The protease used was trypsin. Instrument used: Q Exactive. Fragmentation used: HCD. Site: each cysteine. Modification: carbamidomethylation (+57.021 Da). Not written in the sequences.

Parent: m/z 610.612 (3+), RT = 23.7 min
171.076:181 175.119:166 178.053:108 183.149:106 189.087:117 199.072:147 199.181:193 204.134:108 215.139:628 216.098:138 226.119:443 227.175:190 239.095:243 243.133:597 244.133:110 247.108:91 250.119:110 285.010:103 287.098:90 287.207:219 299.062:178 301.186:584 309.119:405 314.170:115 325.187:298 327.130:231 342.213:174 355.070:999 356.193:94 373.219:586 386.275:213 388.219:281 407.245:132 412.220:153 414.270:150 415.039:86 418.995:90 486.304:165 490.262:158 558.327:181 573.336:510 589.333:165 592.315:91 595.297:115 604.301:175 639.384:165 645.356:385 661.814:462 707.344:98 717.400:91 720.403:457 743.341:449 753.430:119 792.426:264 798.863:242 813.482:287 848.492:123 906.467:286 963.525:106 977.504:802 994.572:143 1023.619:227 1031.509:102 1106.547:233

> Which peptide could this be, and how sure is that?
ESQYDEDDKFSLPTR
Probability correct: 99%

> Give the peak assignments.
  175.119 y1
  189.087 a2
  199.072 b2-H2O
  327.130 b3-H2O
  356.193 y3-NH3
  373.219 y3
  486.304 y4
  573.336 y5
  595.297 y10-H2O^2
  604.301 y10^2
  661.814 y11^2
  720.403 y6
  743.341 y12^2
  798.863 y13-NH3^2
  848.492 y7
  963.525 y8

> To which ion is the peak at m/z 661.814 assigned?
Peak m/z 661.814 -> y11^2: the last 11 residues (DEDDKFSLPTR), charge 2+.

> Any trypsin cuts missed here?
Yes, 1: after K9.